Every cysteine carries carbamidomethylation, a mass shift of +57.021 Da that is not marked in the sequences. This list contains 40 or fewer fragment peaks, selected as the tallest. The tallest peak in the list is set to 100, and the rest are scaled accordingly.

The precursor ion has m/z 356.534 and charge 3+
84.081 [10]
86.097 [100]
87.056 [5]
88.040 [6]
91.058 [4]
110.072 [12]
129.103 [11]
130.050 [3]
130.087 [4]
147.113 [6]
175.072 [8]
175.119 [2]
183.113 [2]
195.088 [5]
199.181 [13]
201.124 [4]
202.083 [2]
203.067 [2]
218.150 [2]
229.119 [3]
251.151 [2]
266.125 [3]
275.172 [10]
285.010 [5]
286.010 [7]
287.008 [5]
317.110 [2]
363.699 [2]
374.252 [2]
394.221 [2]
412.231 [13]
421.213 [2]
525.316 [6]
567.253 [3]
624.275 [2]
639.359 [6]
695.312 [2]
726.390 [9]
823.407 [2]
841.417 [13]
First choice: IIN(deam)SNLHGAK [confident]
Mods: deamidation on N3
Theoretical neutral mass: 1066.5771 Da
Backbone bonds with an ion: 8 of 9
Order not shown by the fragments: none
Explained peaks: {"y1": 147.113, "y2": 218.150, "y3": 275.172, "y4": 412.231, "y5": 525.316, "y6": 639.359, "y7": 726.390, "y7++": 363.699, "y8": 841.417, "y8++": 421.213, "y1-H2O": 129.103, "y1-NH3": 130.087, "y2-NH3": 201.124, "y4-H2O": 394.221, "y8-H2O": 823.407, "a2": 199.181, "int. N(deam)S-CO": 175.072, "int. HG": 195.088, "int. SN": 202.083, "int. N(deam)S": 203.067, "int. IN(deam)": 229.119, "int. LH": 251.151, "int. HGA": 266.125, "int. N(deam)SN": 317.110, "immonium K-NH3": 84.081, "immonium L/I": 86.097, "immonium N": 87.056, "immonium H": 110.072}

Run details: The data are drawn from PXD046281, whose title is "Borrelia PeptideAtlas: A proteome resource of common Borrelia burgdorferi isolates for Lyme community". Source organism: Borreliella burgdorferi. Sample details: run type: fraction series; strain: B31-5A4; extract: total proteome, high pH reversed-phase fractionation; fraction: fraction 14.